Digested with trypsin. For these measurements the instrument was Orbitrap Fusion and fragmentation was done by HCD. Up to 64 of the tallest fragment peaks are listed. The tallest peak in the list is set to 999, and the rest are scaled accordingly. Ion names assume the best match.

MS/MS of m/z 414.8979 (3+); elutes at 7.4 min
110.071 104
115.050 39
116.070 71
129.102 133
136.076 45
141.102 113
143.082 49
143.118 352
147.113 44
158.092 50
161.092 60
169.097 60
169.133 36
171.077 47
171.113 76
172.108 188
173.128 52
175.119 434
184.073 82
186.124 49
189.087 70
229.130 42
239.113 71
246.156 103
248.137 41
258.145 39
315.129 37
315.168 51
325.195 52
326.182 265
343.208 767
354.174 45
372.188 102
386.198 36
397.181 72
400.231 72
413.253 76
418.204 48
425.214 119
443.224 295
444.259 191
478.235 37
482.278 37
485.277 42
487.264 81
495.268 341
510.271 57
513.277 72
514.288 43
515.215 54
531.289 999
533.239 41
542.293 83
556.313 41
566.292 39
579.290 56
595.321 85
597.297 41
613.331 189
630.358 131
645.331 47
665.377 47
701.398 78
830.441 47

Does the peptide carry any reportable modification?
Reportable modification: yes; a diglycine remnant of ubiquitin on K3.

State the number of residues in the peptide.
The peptide has 11 residues.

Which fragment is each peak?
141.102 PA-CO internal, 143.118 a2, 158.092 y1-NH3, 161.092 ST-CO internal, 169.097 PA internal, 171.077 ST-H2O internal, 171.113 b2, 172.108 y3(2+), 175.119 y1, 189.087 ST internal, 229.130 y2-NH3, 246.156 y2, 258.145 AVS internal, 326.182 y3-NH3, 343.208 y3, 354.174 K[GG]E-H2O internal, 372.188 K[GG]E internal, 413.253 b3, 425.214 K[GG]EA-H2O internal, 443.224 K[GG]EA internal, 444.259 y4, 513.277 y5-H2O, 531.289 y5, 542.293 b4, 556.313 IK[GG]EA internal, 595.321 b5-H2O, 613.331 b5, 630.358 y6, 701.398 y7, 830.441 y8

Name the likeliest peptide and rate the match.
GIK[GG]EAVSTPAR - 0.99

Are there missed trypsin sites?
No missed sites.

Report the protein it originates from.
Coiled-coil domain-containing protein 50 (Ccdc50, Q810U5), residues 155 to 165.

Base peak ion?
m/z 531.289, ion y5, the last 5 residues (STPAR), charge 1+.